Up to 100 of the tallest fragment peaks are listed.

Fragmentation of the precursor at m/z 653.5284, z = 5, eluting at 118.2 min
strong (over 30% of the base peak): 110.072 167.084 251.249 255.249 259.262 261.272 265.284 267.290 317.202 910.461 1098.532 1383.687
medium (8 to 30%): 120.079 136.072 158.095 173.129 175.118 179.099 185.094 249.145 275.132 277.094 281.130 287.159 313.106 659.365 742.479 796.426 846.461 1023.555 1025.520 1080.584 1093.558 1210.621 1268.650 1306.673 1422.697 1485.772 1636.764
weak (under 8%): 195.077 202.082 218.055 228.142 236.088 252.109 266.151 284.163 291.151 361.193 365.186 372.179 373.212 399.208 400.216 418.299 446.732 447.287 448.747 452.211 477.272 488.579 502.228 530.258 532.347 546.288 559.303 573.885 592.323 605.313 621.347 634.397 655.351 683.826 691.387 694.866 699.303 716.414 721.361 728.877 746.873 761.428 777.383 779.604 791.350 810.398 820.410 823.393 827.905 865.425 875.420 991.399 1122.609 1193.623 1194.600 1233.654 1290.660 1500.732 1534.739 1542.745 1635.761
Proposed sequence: [+304.2071]-IAQNDHDLGDTSTVADPSVINHLFSHR (0.99)
Modified residues: a TMTpro tag on the N-terminus
Calculated mass: 3262.6292 Da
Error: -7.2 ppm
Matched intensity: 32%
Backbone bonds with an ion: 15 of 26
Order not fixed by the main ion series: A2-Q3, N4-D5, H6-D7, L8-G9, T11-V14, A15-S18, S25-H26
Assignments:
mz,ion
110.072,immonium H
120.079,immonium F
158.095,y1-NH3+
175.118,y1+
399.208,y3+
418.299,b1+
446.732,y7-H2O++
530.258,y24^5
546.288,y4+
659.365,y5+
683.826,b10-NH3++
746.873,y13++
777.383,b12-H2O++
796.426,y6+
827.905,b13-H2O++
846.461,b5+
910.461,y7+
1023.555,y8+
1098.532,b7+
1122.609,y9+
1193.623,b8-H2O+
1194.600,b8-NH3+
1268.650,b9+
1383.687,b10+

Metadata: The analysed material came from Cricetulus griseus. The sample: run type: fraction series; strain: CHO-K1 GS; material: cells; extract: tryptic peptides, high pH reversed-phase fraction; fraction: fraction 3. Proteins were subjected to digestion with trypsin. The instrument used was timsTOF Pro.